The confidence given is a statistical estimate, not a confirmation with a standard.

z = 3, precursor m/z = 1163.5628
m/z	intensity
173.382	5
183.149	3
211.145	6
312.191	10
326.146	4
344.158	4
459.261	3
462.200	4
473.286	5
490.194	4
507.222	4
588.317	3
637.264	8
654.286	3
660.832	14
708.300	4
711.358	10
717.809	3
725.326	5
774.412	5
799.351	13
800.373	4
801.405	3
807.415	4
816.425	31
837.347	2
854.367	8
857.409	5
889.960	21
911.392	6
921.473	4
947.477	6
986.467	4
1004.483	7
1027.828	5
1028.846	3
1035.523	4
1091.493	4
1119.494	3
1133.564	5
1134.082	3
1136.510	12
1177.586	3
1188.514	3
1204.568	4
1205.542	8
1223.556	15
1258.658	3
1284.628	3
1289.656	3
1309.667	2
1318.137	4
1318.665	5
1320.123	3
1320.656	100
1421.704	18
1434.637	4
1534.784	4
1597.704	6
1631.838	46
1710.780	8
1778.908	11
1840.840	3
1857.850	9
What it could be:
1) [Carbamidomethyl]-GGTAYFAEGPGASPNYIFPLTPSTNFSVDNLAR (prob. 35%)
Explained peaks: 473.29 [y4]; 588.32 [y5]; 774.41 [y7]; 921.47 [y8]; 1035.52 [y9]; 1320.66 [y12]; 660.83 [y12(2+)]; 1421.70 [y13]; 711.36 [y13(2+)]; 1534.78 [y14]; 1631.84 [y15]; 816.43 [y15(2+)]; 1778.91 [y16]; 889.96 [y16(2+)]; 1289.66 [y24(2+)]; 344.16 [b4]; 507.22 [b5]; 654.29 [b6]; 725.33 [b7]; 854.37 [b8]; 911.39 [b9]; 1136.51 [b12]; 1434.64 [b15]; 1597.70 [b16]; 1710.78 [b17]; 1857.85 [b18]; 807.42 [y15-H2O(2+)]; 1309.67 [y25-NH3(2+)]; 326.15 [b4-H2O]; 1205.54 [b13-H2O]; 1840.84 [b18-NH3]; 183.15 [internal PL-CO]; 211.15 [internal PL]; 312.19 [internal PLT]; 459.26 [internal FPLT]; 462.20 [internal SPNY]

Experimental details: Source organism: Ferrimicrobium acidiphilum DSM 19497. The digestion used trypsin. Tandem mass spectra were obtained on Orbitrap Fusion by means of HCD fragmentation.